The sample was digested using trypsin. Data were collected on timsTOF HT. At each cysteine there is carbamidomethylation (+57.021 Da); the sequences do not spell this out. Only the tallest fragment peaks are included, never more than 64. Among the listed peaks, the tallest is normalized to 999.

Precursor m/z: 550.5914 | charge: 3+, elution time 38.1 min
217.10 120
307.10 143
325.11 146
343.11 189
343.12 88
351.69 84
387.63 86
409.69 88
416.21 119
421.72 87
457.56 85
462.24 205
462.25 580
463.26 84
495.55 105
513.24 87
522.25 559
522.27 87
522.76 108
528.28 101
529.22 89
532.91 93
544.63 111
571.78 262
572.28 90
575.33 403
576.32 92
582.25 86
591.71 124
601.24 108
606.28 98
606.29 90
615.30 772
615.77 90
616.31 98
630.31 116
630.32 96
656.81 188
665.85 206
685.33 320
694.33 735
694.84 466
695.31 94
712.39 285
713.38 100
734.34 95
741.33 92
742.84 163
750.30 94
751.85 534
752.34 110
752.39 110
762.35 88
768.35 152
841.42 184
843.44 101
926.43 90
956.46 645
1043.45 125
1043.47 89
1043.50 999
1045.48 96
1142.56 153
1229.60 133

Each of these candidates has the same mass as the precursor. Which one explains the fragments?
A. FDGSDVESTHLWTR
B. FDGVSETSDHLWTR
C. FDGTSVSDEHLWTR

FDGTSVSDEHLWTR, listed as C.

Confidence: firm
Labelled peaks:
* 462.25 = y3
* 513.24 = y8-18(2+)
* 522.25 = y8(2+)
* 529.22 = b10-18(2+)
* 571.78 = y9(2+)
* 575.33 = y4
* 606.29 = y10-18(2+)
* 615.30 = y10(2+)
* 656.81 = y11-18(2+)
* 685.33 = y12-18(2+)
* 694.33 = y12(2+)
* 712.39 = y5
* 742.84 = y13-18(2+)
* 751.85 = y13(2+)
* 841.42 = y6
* 956.46 = y7
* 1043.50 = y8
* 1142.56 = y9
* 1229.60 = y10